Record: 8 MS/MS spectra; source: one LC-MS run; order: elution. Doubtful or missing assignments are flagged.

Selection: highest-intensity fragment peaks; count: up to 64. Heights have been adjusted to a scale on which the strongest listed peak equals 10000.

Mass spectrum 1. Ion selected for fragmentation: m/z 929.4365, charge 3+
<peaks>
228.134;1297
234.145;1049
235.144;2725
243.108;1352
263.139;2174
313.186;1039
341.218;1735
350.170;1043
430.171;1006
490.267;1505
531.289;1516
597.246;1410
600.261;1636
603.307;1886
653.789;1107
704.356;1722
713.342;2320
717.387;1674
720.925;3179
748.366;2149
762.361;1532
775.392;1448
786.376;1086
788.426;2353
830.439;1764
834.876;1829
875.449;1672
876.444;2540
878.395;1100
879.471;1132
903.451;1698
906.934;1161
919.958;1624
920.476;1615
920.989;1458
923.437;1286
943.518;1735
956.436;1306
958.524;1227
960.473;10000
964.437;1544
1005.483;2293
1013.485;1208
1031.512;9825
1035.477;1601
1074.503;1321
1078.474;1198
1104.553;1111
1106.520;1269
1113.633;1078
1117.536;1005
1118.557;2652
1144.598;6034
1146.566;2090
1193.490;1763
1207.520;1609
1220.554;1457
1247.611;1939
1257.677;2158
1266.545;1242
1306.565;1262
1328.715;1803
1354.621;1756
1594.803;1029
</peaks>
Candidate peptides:
1. TREGNDLYEEFK(cam)ESGVINADDLSK - doubtful, 35%
2. something unlisted - leaning, 65%
Fragment ions:
<peaks>
228.134;1297 (unassigned)
234.145;1049 (y2)
235.144;2725 (unassigned)
243.108;1352 (unassigned)
263.139;2174 (unassigned)
313.186;1039 (unassigned)
341.218;1735 (unassigned)
350.170;1043 (unassigned)
430.171;1006 (unassigned)
490.267;1505 (unassigned)
531.289;1516 (unassigned)
597.246;1410 (unassigned)
600.261;1636 (unassigned)
603.307;1886 (unassigned)
653.789;1107 (unassigned)
704.356;1722 (unassigned)
713.342;2320 (unassigned)
717.387;1674 (unassigned)
720.925;3179 (unassigned)
748.366;2149 (unassigned)
762.361;1532 (y7)
775.392;1448 (unassigned)
786.376;1086 (b7)
788.426;2353 (unassigned)
830.439;1764 (unassigned)
834.876;1829 (b13(2+))
875.449;1672 (y8)
876.444;2540 (unassigned)
878.395;1100 (b14(2+))
879.471;1132 (unassigned)
903.451;1698 (unassigned)
906.934;1161 (unassigned)
919.958;1624 (unassigned)
920.476;1615 (unassigned)
920.989;1458 (unassigned)
923.437;1286 (precursor-H2O(3+))
943.518;1735 (unassigned)
956.436;1306 (b16(2+))
958.524;1227 (unassigned)
960.473;10000 (unassigned)
964.437;1544 (unassigned)
1005.483;2293 (unassigned)
1013.485;1208 (unassigned)
1031.512;9825 (unassigned)
1035.477;1601 (unassigned)
1074.503;1321 (unassigned)
1078.474;1198 (b9)
1104.553;1111 (unassigned)
1106.520;1269 (y19-NH3(2+))
1113.633;1078 (unassigned)
1117.536;1005 (unassigned)
1118.557;2652 (y11)
1144.598;6034 (unassigned)
1146.566;2090 (unassigned)
1193.490;1763 (unassigned)
1207.520;1609 (b10)
1220.554;1457 (b21(2+))
1247.611;1939 (y12)
1257.677;2158 (unassigned)
1266.545;1242 (unassigned)
1306.565;1262 (unassigned)
1328.715;1803 (unassigned)
1354.621;1756 (unassigned)
1594.803;1029 (unassigned)
</peaks>

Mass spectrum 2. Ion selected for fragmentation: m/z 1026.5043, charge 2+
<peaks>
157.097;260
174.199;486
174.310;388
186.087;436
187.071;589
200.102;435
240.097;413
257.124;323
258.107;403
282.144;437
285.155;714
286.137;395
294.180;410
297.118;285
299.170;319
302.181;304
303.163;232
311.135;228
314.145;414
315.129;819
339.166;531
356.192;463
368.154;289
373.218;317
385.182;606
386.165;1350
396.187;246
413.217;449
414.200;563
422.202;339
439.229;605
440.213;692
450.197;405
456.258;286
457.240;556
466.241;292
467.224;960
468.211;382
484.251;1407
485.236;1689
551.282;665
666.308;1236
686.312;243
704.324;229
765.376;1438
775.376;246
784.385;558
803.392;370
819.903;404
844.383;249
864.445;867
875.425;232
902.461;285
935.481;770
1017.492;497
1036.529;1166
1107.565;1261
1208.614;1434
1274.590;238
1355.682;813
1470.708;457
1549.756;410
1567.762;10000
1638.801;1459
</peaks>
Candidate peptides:
1. VGQQAPDFTATAVVDQEFK as its M+1 isotope - leaning, 75%
2. VGQQ(deam)APDFTATAVVDQEFK - doubtful, 5%
3. VGQ(deam)QAPDFTATAVVDQEFK - doubtful, 5%
Fragment ions (first sequence):
<peaks>
157.097;260 (b2)
174.199;486 (unassigned)
174.310;388 (unassigned)
186.087;436 (int(GQ))
187.071;589 (unassigned)
200.102;435 (int(QA))
240.097;413 (int(QE-H2O))
257.124;323 (int(QQ))
258.107;403 (int(QE))
282.144;437 (unassigned)
285.155;714 (b3)
286.137;395 (unassigned)
294.180;410 (y2)
297.118;285 (unassigned)
299.170;319 (unassigned)
302.181;304 (unassigned)
303.163;232 (unassigned)
311.135;228 (unassigned)
314.145;414 (int(GQQ))
315.129;819 (unassigned)
339.166;531 (unassigned)
356.192;463 (unassigned)
368.154;289 (unassigned)
373.218;317 (unassigned)
385.182;606 (int(GQQA))
386.165;1350 (unassigned)
396.187;246 (b4-NH3)
413.217;449 (b4)
414.200;563 (unassigned)
422.202;339 (unassigned)
439.229;605 (unassigned)
440.213;692 (unassigned)
450.197;405 (unassigned)
456.258;286 (a5)
457.240;556 (unassigned)
466.241;292 (b5-H2O)
467.224;960 (b5-NH3)
468.211;382 (unassigned)
484.251;1407 (b5)
485.236;1689 (unassigned)
551.282;665 (y4)
666.308;1236 (y5)
686.312;243 (unassigned)
704.324;229 (unassigned)
765.376;1438 (y6)
775.376;246 (y14-H2O(2+))
784.385;558 (y14(2+))
803.392;370 (unassigned)
819.903;404 (y15(2+))
844.383;249 (unassigned)
864.445;867 (y7)
875.425;232 (y16-NH3(2+))
902.461;285 (unassigned)
935.481;770 (y8)
1017.492;497 (precursor-NH3(2+))
1036.529;1166 (y9)
1107.565;1261 (y10)
1208.614;1434 (y11)
1274.590;238 (unassigned)
1355.682;813 (y12)
1470.708;457 (y13)
1549.756;410 (y14-H2O)
1567.762;10000 (y14)
1638.801;1459 (y15)
</peaks>

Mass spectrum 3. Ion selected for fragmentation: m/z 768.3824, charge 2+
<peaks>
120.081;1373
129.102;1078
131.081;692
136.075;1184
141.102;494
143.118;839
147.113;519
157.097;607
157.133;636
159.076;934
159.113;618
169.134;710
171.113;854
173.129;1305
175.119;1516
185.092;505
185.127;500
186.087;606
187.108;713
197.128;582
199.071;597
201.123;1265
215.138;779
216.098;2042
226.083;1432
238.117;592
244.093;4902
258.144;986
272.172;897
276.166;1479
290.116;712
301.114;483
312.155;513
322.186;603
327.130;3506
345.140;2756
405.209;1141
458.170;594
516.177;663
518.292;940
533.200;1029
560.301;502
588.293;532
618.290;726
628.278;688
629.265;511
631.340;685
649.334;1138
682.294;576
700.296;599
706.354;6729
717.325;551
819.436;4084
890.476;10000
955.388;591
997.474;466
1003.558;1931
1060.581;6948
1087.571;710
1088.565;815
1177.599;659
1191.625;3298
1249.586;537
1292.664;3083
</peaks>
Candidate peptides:
1. NETMGIALGMIETR - confident, 99%
Share of listed intensity explained: 72% | Order taken from the database: N1-E2
Fragment ions:
<peaks>
120.081;1373 (unassigned)
129.102;1078 (unassigned)
131.081;692 (unassigned)
136.075;1184 (unassigned)
141.102;494 (unassigned)
143.118;839 (int(GI-CO))
147.113;519 (unassigned)
157.097;607 (unassigned)
157.133;636 (int(IA-CO))
159.076;934 (unassigned)
159.113;618 (unassigned)
169.134;710 (unassigned)
171.113;854 (int(GI))
173.129;1305 (unassigned)
175.119;1516 (y1)
185.092;505 (unassigned)
185.127;500 (int(IA))
186.087;606 (unassigned)
187.108;713 (unassigned)
197.128;582 (unassigned)
199.071;597 (unassigned)
201.123;1265 (unassigned)
215.138;779 (unassigned)
216.098;2042 (a2)
226.083;1432 (b2-H2O)
238.117;592 (unassigned)
244.093;4902 (b2)
258.144;986 (unassigned)
272.172;897 (unassigned)
276.166;1479 (y2)
290.116;712 (int(TMG))
301.114;483 (unassigned)
312.155;513 (unassigned)
322.186;603 (unassigned)
327.130;3506 (b3-H2O)
345.140;2756 (b3)
405.209;1141 (y3)
458.170;594 (b4-H2O)
516.177;663 (b5-NH3)
518.292;940 (y4)
533.200;1029 (b5)
560.301;502 (unassigned)
588.293;532 (unassigned)
618.290;726 (unassigned)
628.278;688 (b6-H2O)
629.265;511 (b6-NH3)
631.340;685 (unassigned)
649.334;1138 (y5)
682.294;576 (unassigned)
700.296;599 (b7-NH3)
706.354;6729 (y6)
717.325;551 (b7)
819.436;4084 (y7)
890.476;10000 (y8)
955.388;591 (unassigned)
997.474;466 (unassigned)
1003.558;1931 (y9)
1060.581;6948 (y10)
1087.571;710 (unassigned)
1088.565;815 (unassigned)
1177.599;659 (unassigned)
1191.625;3298 (y11)
1249.586;537 (unassigned)
1292.664;3083 (y12)
</peaks>

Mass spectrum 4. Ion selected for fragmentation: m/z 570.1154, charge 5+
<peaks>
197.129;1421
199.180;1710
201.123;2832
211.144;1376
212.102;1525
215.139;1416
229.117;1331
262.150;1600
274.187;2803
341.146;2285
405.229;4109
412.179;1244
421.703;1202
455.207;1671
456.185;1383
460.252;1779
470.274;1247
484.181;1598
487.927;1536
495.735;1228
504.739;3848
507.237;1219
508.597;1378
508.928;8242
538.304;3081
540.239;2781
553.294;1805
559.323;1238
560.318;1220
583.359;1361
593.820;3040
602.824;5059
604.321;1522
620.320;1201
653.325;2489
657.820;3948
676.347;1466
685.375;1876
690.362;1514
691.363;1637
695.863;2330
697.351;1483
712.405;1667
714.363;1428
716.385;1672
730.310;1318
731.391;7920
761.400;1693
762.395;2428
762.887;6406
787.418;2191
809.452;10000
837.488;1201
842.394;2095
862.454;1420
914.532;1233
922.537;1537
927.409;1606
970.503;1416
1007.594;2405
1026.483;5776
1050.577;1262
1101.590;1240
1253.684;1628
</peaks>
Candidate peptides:
1. GLLLRPVEEYTIPNEAQLPELSHVK as its M+1 isotope - fairly confident, 90%
Share of listed intensity explained: 28% | Order taken from the database: G1-E9, Y10-I12, P13-Q17, S22-K25
Fragment ions:
<peaks>
197.129;1421 (unassigned)
199.180;1710 (unassigned)
201.123;2832 (unassigned)
211.144;1376 (unassigned)
212.102;1525 (unassigned)
215.139;1416 (unassigned)
229.117;1331 (unassigned)
262.150;1600 (unassigned)
274.187;2803 (unassigned)
341.146;2285 (int(PNE))
405.229;4109 (y7(2+))
412.179;1244 (unassigned)
421.703;1202 (unassigned)
455.207;1671 (unassigned)
456.185;1383 (unassigned)
460.252;1779 (unassigned)
470.274;1247 (y4)
484.181;1598 (unassigned)
487.927;1536 (y13(3+))
495.735;1228 (unassigned)
504.739;3848 (unassigned)
507.237;1219 (unassigned)
508.597;1378 (unassigned)
508.928;8242 (unassigned)
538.304;3081 (unassigned)
540.239;2781 (int(PNEAQ))
553.294;1805 (unassigned)
559.323;1238 (unassigned)
560.318;1220 (unassigned)
583.359;1361 (y5)
593.820;3040 (unassigned)
602.824;5059 (unassigned)
604.321;1522 (unassigned)
620.320;1201 (unassigned)
653.325;2489 (int(PNEAQL))
657.820;3948 (unassigned)
676.347;1466 (unassigned)
685.375;1876 (unassigned)
690.362;1514 (unassigned)
691.363;1637 (unassigned)
695.863;2330 (unassigned)
697.351;1483 (unassigned)
712.405;1667 (y6)
714.363;1428 (unassigned)
716.385;1672 (unassigned)
730.310;1318 (unassigned)
731.391;7920 (y13(2+))
761.400;1693 (unassigned)
762.395;2428 (unassigned)
762.887;6406 (unassigned)
787.418;2191 (unassigned)
809.452;10000 (y7)
837.488;1201 (unassigned)
842.394;2095 (unassigned)
862.454;1420 (unassigned)
914.532;1233 (unassigned)
922.537;1537 (y8)
927.409;1606 (unassigned)
970.503;1416 (unassigned)
1007.594;2405 (b9)
1026.483;5776 (unassigned)
1050.577;1262 (unassigned)
1101.590;1240 (unassigned)
1253.684;1628 (b11-H2O)
</peaks>

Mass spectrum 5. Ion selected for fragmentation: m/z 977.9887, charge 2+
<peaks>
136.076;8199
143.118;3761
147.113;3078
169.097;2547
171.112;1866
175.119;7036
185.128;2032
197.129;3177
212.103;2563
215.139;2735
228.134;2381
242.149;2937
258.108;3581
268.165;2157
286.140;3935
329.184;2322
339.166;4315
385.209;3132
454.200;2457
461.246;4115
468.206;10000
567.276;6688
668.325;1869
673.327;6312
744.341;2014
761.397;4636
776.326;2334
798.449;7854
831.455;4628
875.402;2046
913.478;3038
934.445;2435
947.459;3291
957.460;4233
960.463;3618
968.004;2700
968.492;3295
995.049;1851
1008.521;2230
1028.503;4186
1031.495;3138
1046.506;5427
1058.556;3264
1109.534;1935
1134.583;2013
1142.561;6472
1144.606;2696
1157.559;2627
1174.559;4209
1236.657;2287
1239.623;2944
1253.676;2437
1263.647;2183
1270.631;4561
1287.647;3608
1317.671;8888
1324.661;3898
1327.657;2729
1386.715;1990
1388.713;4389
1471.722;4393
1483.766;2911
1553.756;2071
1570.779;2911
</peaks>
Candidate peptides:
1. VDAVVFGGGSLLQDSTSFR - doubtful, 30%
2. QVQ(-nh3)EVAPSELIQQVM(ox)EK - doubtful, 30%
3. something unlisted - tentative, 40%
The evidence is split between these peptides.
Fragment ions (first sequence):
<peaks>
136.076;8199 (unassigned)
143.118;3761 (unassigned)
147.113;3078 (unassigned)
169.097;2547 (unassigned)
171.112;1866 (unassigned)
175.119;7036 (y1)
185.128;2032 (unassigned)
197.129;3177 (unassigned)
212.103;2563 (unassigned)
215.139;2735 (unassigned)
228.134;2381 (unassigned)
242.149;2937 (unassigned)
258.108;3581 (unassigned)
268.165;2157 (unassigned)
286.140;3935 (b3)
329.184;2322 (unassigned)
339.166;4315 (unassigned)
385.209;3132 (b4)
454.200;2457 (unassigned)
461.246;4115 (unassigned)
468.206;10000 (unassigned)
567.276;6688 (unassigned)
668.325;1869 (unassigned)
673.327;6312 (unassigned)
744.341;2014 (unassigned)
761.397;4636 (unassigned)
776.326;2334 (unassigned)
798.449;7854 (unassigned)
831.455;4628 (unassigned)
875.402;2046 (unassigned)
913.478;3038 (unassigned)
934.445;2435 (unassigned)
947.459;3291 (unassigned)
957.460;4233 (unassigned)
960.463;3618 (unassigned)
968.004;2700 (unassigned)
968.492;3295 (unassigned)
995.049;1851 (unassigned)
1008.521;2230 (unassigned)
1028.503;4186 (unassigned)
1031.495;3138 (unassigned)
1046.506;5427 (unassigned)
1058.556;3264 (unassigned)
1109.534;1935 (unassigned)
1134.583;2013 (unassigned)
1142.561;6472 (unassigned)
1144.606;2696 (unassigned)
1157.559;2627 (unassigned)
1174.559;4209 (unassigned)
1236.657;2287 (unassigned)
1239.623;2944 (unassigned)
1253.676;2437 (unassigned)
1263.647;2183 (unassigned)
1270.631;4561 (unassigned)
1287.647;3608 (unassigned)
1317.671;8888 (unassigned)
1324.661;3898 (y13)
1327.657;2729 (unassigned)
1386.715;1990 (unassigned)
1388.713;4389 (unassigned)
1471.722;4393 (y14)
1483.766;2911 (unassigned)
1553.756;2071 (y15-NH3)
1570.779;2911 (y15)
</peaks>

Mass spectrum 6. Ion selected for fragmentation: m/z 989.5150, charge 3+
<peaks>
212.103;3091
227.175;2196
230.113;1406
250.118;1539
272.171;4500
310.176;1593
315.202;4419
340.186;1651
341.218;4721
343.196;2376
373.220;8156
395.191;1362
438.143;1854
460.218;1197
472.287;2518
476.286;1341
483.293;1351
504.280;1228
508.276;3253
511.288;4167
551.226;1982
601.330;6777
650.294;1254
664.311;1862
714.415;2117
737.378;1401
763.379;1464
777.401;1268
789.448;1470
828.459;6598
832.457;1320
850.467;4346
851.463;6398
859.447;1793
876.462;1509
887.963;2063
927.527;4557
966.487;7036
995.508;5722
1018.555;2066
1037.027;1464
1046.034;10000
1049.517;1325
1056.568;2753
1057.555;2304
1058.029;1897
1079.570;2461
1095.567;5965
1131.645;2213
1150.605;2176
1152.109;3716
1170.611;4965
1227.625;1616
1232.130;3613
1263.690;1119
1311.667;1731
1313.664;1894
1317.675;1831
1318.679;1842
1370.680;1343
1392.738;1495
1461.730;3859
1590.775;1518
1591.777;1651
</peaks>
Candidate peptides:
1. LINYC(cam)LVTGGTGPLDELAIN(deam)GQKEVYK - confident, 99%
Share of listed intensity explained: 43% | Order taken from the database: G9-T11, P13-D15, G21-V25, Y26-K27
Fragment ions:
<peaks>
212.103;3091 (unassigned)
227.175;2196 (b2)
230.113;1406 (unassigned)
250.118;1539 (unassigned)
272.171;4500 (unassigned)
310.176;1593 (y2)
315.202;4419 (unassigned)
340.186;1651 (unassigned)
341.218;4721 (b3)
343.196;2376 (unassigned)
373.220;8156 (unassigned)
395.191;1362 (unassigned)
438.143;1854 (int(NYC(cam)))
460.218;1197 (unassigned)
472.287;2518 (unassigned)
476.286;1341 (a4)
483.293;1351 (unassigned)
504.280;1228 (b4)
508.276;3253 (unassigned)
511.288;4167 (unassigned)
551.226;1982 (int(INYC(cam)))
601.330;6777 (unassigned)
650.294;1254 (unassigned)
664.311;1862 (b5)
714.415;2117 (unassigned)
737.378;1401 (unassigned)
763.379;1464 (unassigned)
777.401;1268 (b6)
789.448;1470 (unassigned)
828.459;6598 (unassigned)
832.457;1320 (unassigned)
850.467;4346 (unassigned)
851.463;6398 (y7)
859.447;1793 (y15(2+))
876.462;1509 (b7)
887.963;2063 (y16(2+))
927.527;4557 (unassigned)
966.487;7036 (y8)
995.508;5722 (y19(2+))
1018.555;2066 (unassigned)
1037.027;1464 (y20-H2O(2+))
1046.034;10000 (y20(2+))
1049.517;1325 (unassigned)
1056.568;2753 (unassigned)
1057.555;2304 (unassigned)
1058.029;1897 (unassigned)
1079.570;2461 (y9)
1095.567;5965 (y21(2+))
1131.645;2213 (unassigned)
1150.605;2176 (y10)
1152.109;3716 (y22(2+))
1170.611;4965 (unassigned)
1227.625;1616 (unassigned)
1232.130;3613 (y23(2+))
1263.690;1119 (y11)
1311.667;1731 (unassigned)
1313.664;1894 (y24(2+))
1317.675;1831 (unassigned)
1318.679;1842 (unassigned)
1370.680;1343 (y25(2+))
1392.738;1495 (y12)
1461.730;3859 (unassigned)
1590.775;1518 (unassigned)
1591.777;1651 (unassigned)
</peaks>

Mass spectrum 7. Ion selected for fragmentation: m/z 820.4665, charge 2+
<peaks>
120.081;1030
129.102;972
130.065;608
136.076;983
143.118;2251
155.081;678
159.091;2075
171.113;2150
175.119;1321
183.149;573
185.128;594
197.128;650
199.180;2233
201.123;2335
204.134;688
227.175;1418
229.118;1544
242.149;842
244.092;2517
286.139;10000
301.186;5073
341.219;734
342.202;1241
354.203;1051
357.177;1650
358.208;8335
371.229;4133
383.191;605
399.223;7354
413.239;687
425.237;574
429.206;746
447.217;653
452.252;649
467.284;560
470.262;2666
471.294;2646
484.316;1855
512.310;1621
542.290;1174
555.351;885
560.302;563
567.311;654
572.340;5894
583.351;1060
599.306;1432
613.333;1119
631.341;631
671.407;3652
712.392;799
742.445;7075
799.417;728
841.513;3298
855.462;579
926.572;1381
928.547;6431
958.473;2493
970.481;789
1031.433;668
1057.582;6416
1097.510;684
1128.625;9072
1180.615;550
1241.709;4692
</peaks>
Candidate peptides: no reliable match

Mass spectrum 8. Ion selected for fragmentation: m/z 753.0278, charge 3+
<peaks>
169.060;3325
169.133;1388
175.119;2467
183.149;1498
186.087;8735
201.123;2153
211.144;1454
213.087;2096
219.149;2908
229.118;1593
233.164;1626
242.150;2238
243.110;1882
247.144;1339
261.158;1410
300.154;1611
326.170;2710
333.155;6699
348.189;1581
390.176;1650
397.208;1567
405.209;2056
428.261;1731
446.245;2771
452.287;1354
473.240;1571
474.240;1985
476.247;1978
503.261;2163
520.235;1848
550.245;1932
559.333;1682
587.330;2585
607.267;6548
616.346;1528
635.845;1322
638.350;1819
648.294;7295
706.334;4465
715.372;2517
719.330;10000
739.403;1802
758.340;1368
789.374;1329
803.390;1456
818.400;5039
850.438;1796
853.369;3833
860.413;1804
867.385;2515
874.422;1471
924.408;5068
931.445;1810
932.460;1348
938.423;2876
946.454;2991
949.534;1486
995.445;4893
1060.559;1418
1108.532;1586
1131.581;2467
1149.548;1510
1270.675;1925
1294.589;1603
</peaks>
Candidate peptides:
1. GQFISTSEIDALAAM(ox)VSD(cam)SNK - leaning, 65%
2. GQFISTSEIDALAAM(ox)VSDSNK(cam) - doubtful, 5%
3. something unlisted - doubtful, 30%
Positional isomers that this scan does not fully resolve.
Fragment ions (first sequence):
<peaks>
169.060;3325 (b2-NH3)
169.133;1388 (unassigned)
175.119;2467 (unassigned)
183.149;1498 (unassigned)
186.087;8735 (b2)
201.123;2153 (unassigned)
211.144;1454 (unassigned)
213.087;2096 (unassigned)
219.149;2908 (unassigned)
229.118;1593 (unassigned)
233.164;1626 (unassigned)
242.150;2238 (unassigned)
243.110;1882 (unassigned)
247.144;1339 (unassigned)
261.158;1410 (y2)
300.154;1611 (int(IDA))
326.170;2710 (unassigned)
333.155;6699 (b3)
348.189;1581 (y3)
390.176;1650 (unassigned)
397.208;1567 (unassigned)
405.209;2056 (unassigned)
428.261;1731 (unassigned)
446.245;2771 (b4)
452.287;1354 (unassigned)
473.240;1571 (unassigned)
474.240;1985 (unassigned)
476.247;1978 (int(QFIS))
503.261;2163 (unassigned)
520.235;1848 (y4)
550.245;1932 (unassigned)
559.333;1682 (unassigned)
587.330;2585 (unassigned)
607.267;6548 (y5)
616.346;1528 (unassigned)
635.845;1322 (unassigned)
638.350;1819 (unassigned)
648.294;7295 (unassigned)
706.334;4465 (y6)
715.372;2517 (unassigned)
719.330;10000 (unassigned)
739.403;1802 (unassigned)
758.340;1368 (unassigned)
789.374;1329 (y7-CH4SO)
803.390;1456 (unassigned)
818.400;5039 (unassigned)
850.438;1796 (unassigned)
853.369;3833 (y7)
860.413;1804 (y8-CH4SO)
867.385;2515 (unassigned)
874.422;1471 (unassigned)
924.408;5068 (y8)
931.445;1810 (y9-CH4SO)
932.460;1348 (unassigned)
938.423;2876 (unassigned)
946.454;2991 (b9-NH3)
949.534;1486 (unassigned)
995.445;4893 (y9)
1060.559;1418 (unassigned)
1108.532;1586 (y10)
1131.581;2467 (unassigned)
1149.548;1510 (b11)
1270.675;1925 (unassigned)
1294.589;1603 (y12)
</peaks>

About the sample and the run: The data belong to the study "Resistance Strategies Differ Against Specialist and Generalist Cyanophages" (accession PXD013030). Conditions of this sample: organism: Synechococcus; treatment: cyanophage infection. The enzyme used for digestion was trypsin. The mass spectrometer used was Q Exactive, with HCD as the fragmentation method.